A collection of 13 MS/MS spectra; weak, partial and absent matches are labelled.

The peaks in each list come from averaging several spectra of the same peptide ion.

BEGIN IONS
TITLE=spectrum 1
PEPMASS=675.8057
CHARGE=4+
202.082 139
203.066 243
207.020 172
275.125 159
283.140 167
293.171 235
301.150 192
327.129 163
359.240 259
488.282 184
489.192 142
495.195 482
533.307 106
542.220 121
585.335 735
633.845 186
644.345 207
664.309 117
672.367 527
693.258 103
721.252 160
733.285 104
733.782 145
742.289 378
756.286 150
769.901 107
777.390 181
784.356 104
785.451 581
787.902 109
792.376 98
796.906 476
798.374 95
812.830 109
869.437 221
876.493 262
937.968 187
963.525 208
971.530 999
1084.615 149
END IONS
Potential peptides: {"SDEDHHHGDFNM[Carbamidomethyl]HLWLSPEIAR": "very low", "SDEDHHHGDFNMH[Carbamidomethyl]LWLSPEIAR": "very low", "SDEDHHH[Carbamidomethyl]GDFNMHLWLSPEIAR": "very low", "SDEDHH[Carbamidomethyl]HGDFNMHLWLSPEIAR": "very low"}
The site of the modification is ambiguous.
Fragment annotation (top candidate): b2 (203.066), internal HH (275.125), y5^2+ (293.171), y3 (359.240), y4 (488.282), y5 (585.335), y6 (672.367), a6 (693.258), b6 (721.252), y7 (785.451), y8 (971.530), y9 (1084.615)

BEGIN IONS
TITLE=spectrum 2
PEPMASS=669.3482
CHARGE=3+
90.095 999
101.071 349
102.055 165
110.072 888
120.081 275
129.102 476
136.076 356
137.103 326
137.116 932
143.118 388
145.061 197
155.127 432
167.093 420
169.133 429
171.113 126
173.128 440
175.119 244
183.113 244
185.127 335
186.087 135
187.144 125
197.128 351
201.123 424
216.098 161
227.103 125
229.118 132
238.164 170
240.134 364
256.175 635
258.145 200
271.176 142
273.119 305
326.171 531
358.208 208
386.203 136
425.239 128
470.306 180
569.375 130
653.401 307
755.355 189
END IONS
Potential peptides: {"ISGAGIQESH[Carbamidomethyl]VH[Carbamidomethyl]DVTITK": "very low", "ISGAGIQESHVH[Carbamidomethyl]D[Carbamidomethyl]VTITK": "very low"}
The site of the modification is ambiguous.
Fragment annotation (top candidate): imm Q (101.071), imm E (102.055), imm H (110.072), y1-H2O (129.102), a2 (173.128), b2-H2O (183.113), internal GAG (186.087), b2 (201.123), internal SGA (216.098), b3-H2O (240.134), b3 (258.145), internal SGAG (273.119), a5 (358.208), b5 (386.203)

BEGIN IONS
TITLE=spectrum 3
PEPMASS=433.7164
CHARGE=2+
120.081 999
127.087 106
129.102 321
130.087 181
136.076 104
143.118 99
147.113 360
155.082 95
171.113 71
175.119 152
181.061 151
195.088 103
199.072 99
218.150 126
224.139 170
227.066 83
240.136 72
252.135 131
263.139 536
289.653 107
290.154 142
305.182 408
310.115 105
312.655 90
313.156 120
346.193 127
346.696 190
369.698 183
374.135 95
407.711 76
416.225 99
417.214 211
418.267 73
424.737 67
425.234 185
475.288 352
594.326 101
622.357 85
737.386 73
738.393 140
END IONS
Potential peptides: {"EDFGISAK": "high"}
Share of listed intensity explained: 48%
Order not shown by the fragments: none
Fragment annotation: imm F (120.081), y1-H2O (129.102), y1-NH3 (130.087), internal GI-CO (143.118), y1 (147.113), internal GI (171.113), y2 (218.150), b2-H2O (227.066), y3 (305.182), b3-H2O (374.135), y4 (418.267), y5 (475.288), y6 (622.357), y7 (737.386)

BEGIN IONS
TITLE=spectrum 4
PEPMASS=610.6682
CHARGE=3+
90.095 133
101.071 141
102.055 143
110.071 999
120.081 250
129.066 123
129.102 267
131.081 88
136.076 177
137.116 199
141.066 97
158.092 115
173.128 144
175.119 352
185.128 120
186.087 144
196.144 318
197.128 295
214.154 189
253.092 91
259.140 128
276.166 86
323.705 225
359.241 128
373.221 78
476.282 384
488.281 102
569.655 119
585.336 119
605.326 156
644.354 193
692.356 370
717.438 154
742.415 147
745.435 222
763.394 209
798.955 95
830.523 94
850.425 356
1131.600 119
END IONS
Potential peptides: {"QLLM[Carbamidomethyl]RPAISASESITR": "medium", "[Carbamidomethyl]-QLLMRPAISASESITR": "very low"}
The site of the modification is ambiguous.
Fragment annotation (top candidate): a1 (101.071), imm E (102.055), y1-NH3 (158.092), y1 (175.119), a2 (214.154), y2-NH3 (259.140), y2 (276.166), y4 (476.282), y5 (605.326), y12^2+ (644.354), y6 (692.356), y7 (763.394), y8 (850.425), y11 (1131.600)

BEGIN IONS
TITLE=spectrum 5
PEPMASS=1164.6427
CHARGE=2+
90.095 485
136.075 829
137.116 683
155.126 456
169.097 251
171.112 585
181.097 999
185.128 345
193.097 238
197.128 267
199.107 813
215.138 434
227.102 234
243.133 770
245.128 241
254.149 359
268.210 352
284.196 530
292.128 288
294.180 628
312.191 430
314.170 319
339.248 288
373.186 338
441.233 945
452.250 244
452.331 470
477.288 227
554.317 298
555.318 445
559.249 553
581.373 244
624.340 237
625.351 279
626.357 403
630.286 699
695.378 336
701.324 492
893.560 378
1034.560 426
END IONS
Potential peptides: {"AVLAEK[Label:13C(6)15N(2)]ADAPLIQWDATSATLK[Label:13C(6)15N(2)]": "low"}
Fragment annotation: y1-H2O (137.116), y1 (155.126), b2 (171.112), y2 (268.210), b3 (284.196)

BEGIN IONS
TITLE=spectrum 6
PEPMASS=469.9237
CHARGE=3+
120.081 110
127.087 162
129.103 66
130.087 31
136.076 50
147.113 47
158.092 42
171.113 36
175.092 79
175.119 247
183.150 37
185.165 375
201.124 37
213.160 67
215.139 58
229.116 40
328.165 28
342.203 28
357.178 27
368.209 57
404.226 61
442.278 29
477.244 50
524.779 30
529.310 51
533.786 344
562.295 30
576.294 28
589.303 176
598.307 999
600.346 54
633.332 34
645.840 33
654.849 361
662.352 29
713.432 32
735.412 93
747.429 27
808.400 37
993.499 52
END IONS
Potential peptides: {"VIELQGIAGTSAAR with a sodium ion in place of a proton (+21.982 Da) (unlocalised)": "fairly high"}
Fragment annotation: internal GI (171.113), a2 (185.165), b2 (213.160), y7^2+ (328.165), b3 (342.203), y10^2+ (477.244), y11-H2O^2+ (524.779), y11^2+ (533.786), y12-H2O^2+ (589.303), y12^2+ (598.307), y13-H2O^2+ (645.840), y13^2+ (654.849), y9-NH3 (808.400)

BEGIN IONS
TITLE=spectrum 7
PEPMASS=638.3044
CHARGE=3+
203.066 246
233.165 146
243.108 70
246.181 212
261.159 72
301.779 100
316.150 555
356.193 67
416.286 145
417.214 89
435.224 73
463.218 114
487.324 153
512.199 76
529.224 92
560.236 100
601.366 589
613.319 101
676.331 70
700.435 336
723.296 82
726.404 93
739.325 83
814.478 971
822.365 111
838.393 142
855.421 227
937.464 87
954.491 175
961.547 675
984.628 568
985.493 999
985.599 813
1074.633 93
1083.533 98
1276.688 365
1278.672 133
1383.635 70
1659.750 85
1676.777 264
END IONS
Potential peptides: {"PGMDRS[Phospho]DLFNVNAGIVK": "high"}
Share of listed intensity explained: 35%
Order not shown by the fragments: P1-D7, G14-I15, V16-K17
Fragment annotation: internal NAG (243.108), y2 (246.181), internal NAGI (356.193), y4 (416.286), y5 (487.324), y6 (601.366), y7 (700.435), y8 (814.478), y9 (961.547), y10 (1074.633)

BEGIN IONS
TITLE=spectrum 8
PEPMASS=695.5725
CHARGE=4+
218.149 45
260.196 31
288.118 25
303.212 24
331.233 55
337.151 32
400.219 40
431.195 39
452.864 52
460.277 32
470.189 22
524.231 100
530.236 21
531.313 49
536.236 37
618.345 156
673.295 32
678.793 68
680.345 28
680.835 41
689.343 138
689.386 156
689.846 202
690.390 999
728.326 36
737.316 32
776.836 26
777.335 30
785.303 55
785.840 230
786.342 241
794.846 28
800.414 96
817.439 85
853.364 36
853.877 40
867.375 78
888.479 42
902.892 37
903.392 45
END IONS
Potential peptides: {"RKAEEHISSSHGDVDY[Phospho]AQASAELAK": "very low", "RKAEEHISSS[Phospho]HGDVDYAQASAELAK": "very low", "RKAEEHIS[Phospho]SSHGDVDYAQASAELAK": "very low", "RKAEEHISS[Phospho]SHGDVDYAQASAELAK": "very low"}
The site of the modification is ambiguous.
Fragment annotation (top candidate): y2 (218.149), internal SAE (288.118), y3 (331.233), y8-H2O^2+ (400.219), y4 (460.277), y5 (531.313), y6 (618.345), y7 (689.386), y8-NH3 (800.414), y8 (817.439), y9 (888.479)

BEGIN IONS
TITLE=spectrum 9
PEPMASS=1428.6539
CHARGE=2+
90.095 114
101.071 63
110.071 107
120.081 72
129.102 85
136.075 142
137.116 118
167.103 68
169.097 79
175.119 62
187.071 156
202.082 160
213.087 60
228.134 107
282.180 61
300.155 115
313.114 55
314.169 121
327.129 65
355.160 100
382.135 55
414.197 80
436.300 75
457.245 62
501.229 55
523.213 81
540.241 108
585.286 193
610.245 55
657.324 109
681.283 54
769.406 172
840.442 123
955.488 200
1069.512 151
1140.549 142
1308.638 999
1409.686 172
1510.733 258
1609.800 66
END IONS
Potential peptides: {"DALNSGSAGTEDEVTTPAADNAIAEAAER[Label:13C(6)15N(4)]": "high"}
Share of listed intensity explained: 66%
Order not shown by the fragments: D1-A2, G6-E13, P17-A18, D20-N21, I23-A24, E25-A27, E28-R29
Fragment annotation: internal PA (169.097), b2 (187.071), internal NS (202.082), internal LN (228.134), b3 (300.155), y2 (314.169), internal PAAD (355.160), b4 (414.197), b5 (501.229), b6-H2O (540.241), y5 (585.286), y7 (769.406), y8 (840.442), y10 (1069.512), y11 (1140.549), y13 (1308.638), y14 (1409.686), y15 (1510.733), y16 (1609.800)

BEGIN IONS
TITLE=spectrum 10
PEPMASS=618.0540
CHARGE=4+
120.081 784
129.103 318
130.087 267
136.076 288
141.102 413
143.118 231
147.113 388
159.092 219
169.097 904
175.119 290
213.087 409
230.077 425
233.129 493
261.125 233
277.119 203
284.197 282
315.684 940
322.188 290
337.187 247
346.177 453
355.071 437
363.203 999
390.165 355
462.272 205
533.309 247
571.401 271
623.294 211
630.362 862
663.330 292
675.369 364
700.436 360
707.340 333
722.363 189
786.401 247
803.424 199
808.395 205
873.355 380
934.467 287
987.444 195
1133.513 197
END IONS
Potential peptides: {"LGPYEFIC[Carbamidomethyl]TGRPDEGIPAVCFK": "low"}
Fragment annotation: imm F (120.081), y1-H2O (129.103), y1-NH3 (130.087), imm Y (136.076), a2 (143.118), y1 (147.113), b6 (707.340), b18^2+ (987.444)

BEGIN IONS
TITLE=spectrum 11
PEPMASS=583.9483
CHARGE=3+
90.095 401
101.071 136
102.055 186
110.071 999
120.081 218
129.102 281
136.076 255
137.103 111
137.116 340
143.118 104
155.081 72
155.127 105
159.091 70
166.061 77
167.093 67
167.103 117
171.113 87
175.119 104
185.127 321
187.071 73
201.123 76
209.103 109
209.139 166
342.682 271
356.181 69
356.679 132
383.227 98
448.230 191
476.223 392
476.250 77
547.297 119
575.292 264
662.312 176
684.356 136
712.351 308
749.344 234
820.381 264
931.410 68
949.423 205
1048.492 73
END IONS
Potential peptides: {"QNLHVHVEASGEQYR[Ammonia-loss]": "low"}
Fragment annotation: a1 (101.071), imm E (102.055), imm H (110.071), imm Y (136.076), b3 (356.181), b6-NH3^2+ (356.679), b4-NH3 (476.223), b5-NH3 (575.292), b6-NH3 (712.351)

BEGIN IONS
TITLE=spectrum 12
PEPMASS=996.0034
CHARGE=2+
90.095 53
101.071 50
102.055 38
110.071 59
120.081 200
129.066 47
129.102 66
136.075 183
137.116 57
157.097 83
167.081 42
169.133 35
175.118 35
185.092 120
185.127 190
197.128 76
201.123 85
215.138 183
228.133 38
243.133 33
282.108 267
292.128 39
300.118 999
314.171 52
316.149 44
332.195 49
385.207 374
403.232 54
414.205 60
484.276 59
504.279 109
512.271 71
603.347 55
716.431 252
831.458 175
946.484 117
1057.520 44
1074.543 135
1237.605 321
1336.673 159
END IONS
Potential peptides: {"EIPSDIVYQDDLVTAFR[Label:13C(6)15N(4)]": "high"}
Share of listed intensity explained: 80%
Order not shown by the fragments: E1-I2, P3-I6
Fragment annotation: imm Q (101.071), a1 (102.055), imm F (120.081), imm Y (136.075), internal PS-CO (157.097), internal PS-H2O (167.081), internal PS (185.092), y1 (185.127), internal VT (201.123), a2 (215.138), b2 (243.133), internal PSD-H2O (282.108), internal YQ (292.128), internal PSD (300.118), internal SDI (316.149), y2 (332.195), y3 (403.232), y4 (504.279), internal PSDIV (512.271), y5 (603.347), y6 (716.431), y7 (831.458), y8 (946.484), y9-NH3 (1057.520), y9 (1074.543), y10 (1237.605), y11 (1336.673)

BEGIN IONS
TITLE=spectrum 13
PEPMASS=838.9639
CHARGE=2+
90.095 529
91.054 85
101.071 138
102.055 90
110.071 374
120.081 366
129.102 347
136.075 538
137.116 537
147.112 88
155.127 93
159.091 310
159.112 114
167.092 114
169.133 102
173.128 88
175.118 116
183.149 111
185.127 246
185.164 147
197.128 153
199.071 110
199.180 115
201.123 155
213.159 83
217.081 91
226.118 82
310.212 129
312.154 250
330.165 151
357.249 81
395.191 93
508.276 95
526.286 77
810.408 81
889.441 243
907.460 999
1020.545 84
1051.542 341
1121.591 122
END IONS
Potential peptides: {"ESILLTIPPGSQAGQR[Label:13C(6)15N(4)]": "fairly high"}
Share of listed intensity explained: 32%
Order not shown by the fragments: E1-S2, P9-Q15
Fragment annotation: imm Q (101.071), a1 (102.055), y1 (185.127), b2-H2O (199.071), b2 (217.081), b3-H2O (312.154), b3 (330.165), y8 (810.408), y9-H2O (889.441), y9 (907.460), y10 (1020.545), y11 (1121.591)

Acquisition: organism=Escherichia coli. Fragmentation type: HCD.